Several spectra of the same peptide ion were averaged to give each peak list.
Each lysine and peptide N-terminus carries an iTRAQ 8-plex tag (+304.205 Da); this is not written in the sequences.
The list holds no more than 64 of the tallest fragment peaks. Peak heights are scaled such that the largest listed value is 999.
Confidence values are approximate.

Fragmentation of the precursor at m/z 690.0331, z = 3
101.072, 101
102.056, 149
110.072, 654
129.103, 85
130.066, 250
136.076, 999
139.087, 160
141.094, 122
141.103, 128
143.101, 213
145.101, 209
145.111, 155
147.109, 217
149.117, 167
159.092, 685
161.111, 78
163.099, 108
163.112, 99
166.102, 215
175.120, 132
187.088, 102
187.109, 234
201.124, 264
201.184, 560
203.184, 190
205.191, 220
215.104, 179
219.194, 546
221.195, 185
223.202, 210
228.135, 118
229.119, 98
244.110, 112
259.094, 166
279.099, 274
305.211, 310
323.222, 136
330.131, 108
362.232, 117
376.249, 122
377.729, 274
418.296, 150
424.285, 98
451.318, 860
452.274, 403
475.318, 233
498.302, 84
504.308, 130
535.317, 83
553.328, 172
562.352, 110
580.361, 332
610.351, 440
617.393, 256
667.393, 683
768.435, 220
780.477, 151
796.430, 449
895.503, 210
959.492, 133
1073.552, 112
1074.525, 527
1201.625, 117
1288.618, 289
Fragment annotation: y1 +K = 451.318; y2 +E = 580.361; y3 +S = 667.393; y4 +L = 780.477; y5 +D = 895.503; b2 +FT = 553.328; b3 +G = 610.351; b4 +W = 796.430; b5 +Y = 959.492; b6 +D = 1074.525; b8 +VD = 1288.618; y2-H2O = 562.352; b2-H2O = 535.317; a1 = 424.285; a4 = 768.435; DV-CO internal = 187.109; LS internal = 201.124; DV internal = 215.104; DL internal = 229.119; GW internal = 244.110; YD internal = 279.099; DVD internal = 330.131; imm(E) = 102.056; imm(Y) = 136.076; imm(W) = 159.092; cleaved tag = 305.211
Sequence: FTGWYDVDLSEK (prob. 0.99)
Modifications: only the fixed ones | Formula: C82[13C]14H142N20[15N]2O28 | Calculated mass: 2067.0774 Da | Bond coverage: 10 of 11 | Source protein: 2,3-bisphosphoglycerate-dependent phosphoglycerate mutase (gpmA, P62707) | Position in protein: 22-33

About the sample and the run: Sample species: Escherichia coli. Fragmentation technique: HCD.